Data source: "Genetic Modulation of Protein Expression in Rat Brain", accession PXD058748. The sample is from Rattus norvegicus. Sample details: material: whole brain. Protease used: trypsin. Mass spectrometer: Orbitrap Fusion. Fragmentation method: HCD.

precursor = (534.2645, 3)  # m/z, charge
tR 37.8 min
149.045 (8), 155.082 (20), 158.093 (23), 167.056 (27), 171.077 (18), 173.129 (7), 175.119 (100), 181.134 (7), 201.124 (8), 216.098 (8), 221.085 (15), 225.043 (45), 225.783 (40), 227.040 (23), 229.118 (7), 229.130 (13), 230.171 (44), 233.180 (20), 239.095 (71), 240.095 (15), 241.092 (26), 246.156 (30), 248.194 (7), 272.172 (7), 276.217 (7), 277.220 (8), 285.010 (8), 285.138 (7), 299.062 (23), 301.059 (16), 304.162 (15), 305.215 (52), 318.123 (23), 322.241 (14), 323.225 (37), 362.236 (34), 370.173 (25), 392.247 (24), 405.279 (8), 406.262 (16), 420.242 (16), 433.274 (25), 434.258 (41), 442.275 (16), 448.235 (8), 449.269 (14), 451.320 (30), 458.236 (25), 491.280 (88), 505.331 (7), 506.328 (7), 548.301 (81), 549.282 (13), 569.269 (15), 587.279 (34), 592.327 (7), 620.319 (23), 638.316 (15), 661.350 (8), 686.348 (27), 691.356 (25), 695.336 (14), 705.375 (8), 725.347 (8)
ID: (tmtpro)-GEGM(ox)SQAATIC(cam)R (99%)
PTMs: a TMTpro tag on the N-terminus, oxidation on M4 and carbamidomethylation on C11; Formula: C57[13C]7H110N18[15N]2O23S2; Cleavages seen: 9 of 11; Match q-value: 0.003; Precursor neutral mass: 1599.772 Da
Ion assignments:
  175.119 y1
  491.280 b2
  548.301 b3
  305.215 whole tag
  362.236 b1
  691.356 y6
  158.093 y1-NH3
  620.319 y5
  318.123 y2-NH3
  695.336 b4
  549.282 y4
  448.235 y3